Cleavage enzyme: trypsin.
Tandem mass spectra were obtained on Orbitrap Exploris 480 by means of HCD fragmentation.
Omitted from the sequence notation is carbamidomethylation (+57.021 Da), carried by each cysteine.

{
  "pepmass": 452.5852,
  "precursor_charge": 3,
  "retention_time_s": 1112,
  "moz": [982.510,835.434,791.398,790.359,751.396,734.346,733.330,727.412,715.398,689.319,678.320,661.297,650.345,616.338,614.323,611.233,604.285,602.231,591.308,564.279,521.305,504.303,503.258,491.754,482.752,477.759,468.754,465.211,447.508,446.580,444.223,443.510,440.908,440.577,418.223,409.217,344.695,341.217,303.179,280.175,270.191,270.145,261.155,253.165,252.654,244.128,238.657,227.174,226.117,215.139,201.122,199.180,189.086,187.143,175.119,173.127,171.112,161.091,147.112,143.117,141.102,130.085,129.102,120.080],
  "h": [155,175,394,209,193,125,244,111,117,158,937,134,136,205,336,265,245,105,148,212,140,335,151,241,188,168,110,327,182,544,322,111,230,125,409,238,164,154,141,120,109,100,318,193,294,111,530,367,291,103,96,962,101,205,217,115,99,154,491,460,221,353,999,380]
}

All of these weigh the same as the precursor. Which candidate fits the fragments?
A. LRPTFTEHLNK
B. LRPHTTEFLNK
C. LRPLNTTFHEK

B = LRPHTTEFLNK.

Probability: 99%
Interpreted peaks:
- 120.080: Imm-F
- 129.102: y1-18
- 130.085: y1-17
- 147.112: y1
- 175.119: b3-18^2
- 244.128: y2-17
- 252.654: b4^2
- 253.165: b2-17
- 261.155: y2
- 270.191: b2
- 303.179: b5^2
- 344.695: b6-18^2
- 409.217: b7-18^2
- 418.223: b7^2
- 446.580: parent-18^3
- 482.752: b8-18^2
- 491.754: b8^2
- 504.303: b4
- 521.305: y4
- 650.345: y5
- 751.396: y6
- 835.434: b7
- 982.510: b8